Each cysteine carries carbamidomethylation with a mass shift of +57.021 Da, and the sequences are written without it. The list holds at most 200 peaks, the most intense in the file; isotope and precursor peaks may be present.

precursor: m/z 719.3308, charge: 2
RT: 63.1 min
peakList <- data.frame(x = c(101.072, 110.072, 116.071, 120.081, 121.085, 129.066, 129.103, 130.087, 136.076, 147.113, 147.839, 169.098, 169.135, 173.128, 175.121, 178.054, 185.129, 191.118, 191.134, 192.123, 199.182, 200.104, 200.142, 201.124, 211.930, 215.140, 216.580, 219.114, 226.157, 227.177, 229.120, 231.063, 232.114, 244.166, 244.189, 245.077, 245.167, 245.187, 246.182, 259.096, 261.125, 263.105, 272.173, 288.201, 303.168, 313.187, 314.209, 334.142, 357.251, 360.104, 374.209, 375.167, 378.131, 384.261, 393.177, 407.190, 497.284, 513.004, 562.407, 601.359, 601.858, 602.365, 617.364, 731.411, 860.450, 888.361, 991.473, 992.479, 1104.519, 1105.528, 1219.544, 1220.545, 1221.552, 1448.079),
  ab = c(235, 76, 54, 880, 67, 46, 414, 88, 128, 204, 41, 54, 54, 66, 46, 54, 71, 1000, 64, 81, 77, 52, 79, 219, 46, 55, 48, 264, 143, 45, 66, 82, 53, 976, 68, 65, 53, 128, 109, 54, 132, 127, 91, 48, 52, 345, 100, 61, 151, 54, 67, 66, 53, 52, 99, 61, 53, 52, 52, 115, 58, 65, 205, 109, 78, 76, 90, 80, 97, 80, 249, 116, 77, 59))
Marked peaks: a2 = 191.12, y2 = 244.17, immonium F = 120.08, y1-18 = 129.10, b2 = 219.11, y10 = 1219.54, y5 = 617.36, y1 = 147.11, y3 = 357.25, y2-18 = 226.16, int. PY = 261.13, immonium Y = 136.08, int. FD = 263.11, y10 13C = 1220.55, y6 = 731.41, y9 = 1104.52, y1-17 = 130.09, int. DD = 231.06, a2 13C = 192.12, y9 13C = 1105.53, y7 = 860.45, y10 13C2 = 1221.55, immonium F 13C = 121.09, int. PYL = 374.21, int. NPY = 375.17, int. DE = 245.08, b3 = 334.14, int. DDE = 360.10, int. FDD = 378.13, y2 13C = 245.17
Possible peptides: {"AFDDEENPYLPK": "secure, 99%"}
Monoisotopic mass: 1436.6460 Da
Error: +0.7 ppm
Backbone bonds with an ion: 8 of 11
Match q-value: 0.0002
Observed mass: 1436.647 Da
Residues whose order the peaks leave open: A1-F2, D4-E5, P8-Y9

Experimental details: The sample was taken from Marchantia polymorpha. Digest: trypsin. Instrument and fragmentation method: Q Exactive, HCD.